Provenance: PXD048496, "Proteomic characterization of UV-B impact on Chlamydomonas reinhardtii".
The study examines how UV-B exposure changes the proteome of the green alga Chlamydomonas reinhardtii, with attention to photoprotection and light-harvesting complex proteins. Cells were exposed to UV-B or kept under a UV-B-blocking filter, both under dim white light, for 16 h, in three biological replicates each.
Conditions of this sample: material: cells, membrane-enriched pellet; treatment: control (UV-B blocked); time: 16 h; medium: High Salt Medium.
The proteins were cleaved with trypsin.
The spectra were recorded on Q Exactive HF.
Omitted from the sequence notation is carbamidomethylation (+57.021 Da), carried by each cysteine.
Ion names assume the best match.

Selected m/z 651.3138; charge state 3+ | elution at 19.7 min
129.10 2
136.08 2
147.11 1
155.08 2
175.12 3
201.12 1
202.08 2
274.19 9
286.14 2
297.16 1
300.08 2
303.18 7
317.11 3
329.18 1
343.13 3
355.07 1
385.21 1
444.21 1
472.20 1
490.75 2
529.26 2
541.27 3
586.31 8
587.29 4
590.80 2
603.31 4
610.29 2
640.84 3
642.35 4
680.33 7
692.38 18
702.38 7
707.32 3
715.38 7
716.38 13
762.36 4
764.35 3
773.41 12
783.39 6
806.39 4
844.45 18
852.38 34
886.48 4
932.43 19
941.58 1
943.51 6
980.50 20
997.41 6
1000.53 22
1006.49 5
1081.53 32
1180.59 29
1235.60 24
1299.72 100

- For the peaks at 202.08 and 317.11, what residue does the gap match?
  The difference is 115.03, which corresponds to aspartate (D), residue mass 115.03.

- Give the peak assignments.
  175.12 = y1 +R, 274.19 = y2 +V, 680.33 = y5 +QYD, 852.38 = y7 +GD, 490.75 = y8^2 +K, 1081.53 = y9 +T, 541.27 = y9^2, 1180.59 = y10 +V, 590.80 = y10^2, 202.08 = b2 +SN, 317.11 = b3 +D, 300.08 = b3-NH3, 286.14 = internal GDL, 385.21 = internal GDLV, 136.08 = imm Y

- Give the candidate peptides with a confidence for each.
  * SNDAGDLVVTKGDQYDVR (99%)

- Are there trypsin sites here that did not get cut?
  Cleavage was missed after K11, for a total of 1.

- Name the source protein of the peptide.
  Uncharacterized protein (CHLRE_11g481500v5, A0A2K3D8R8), residues 182 to 199.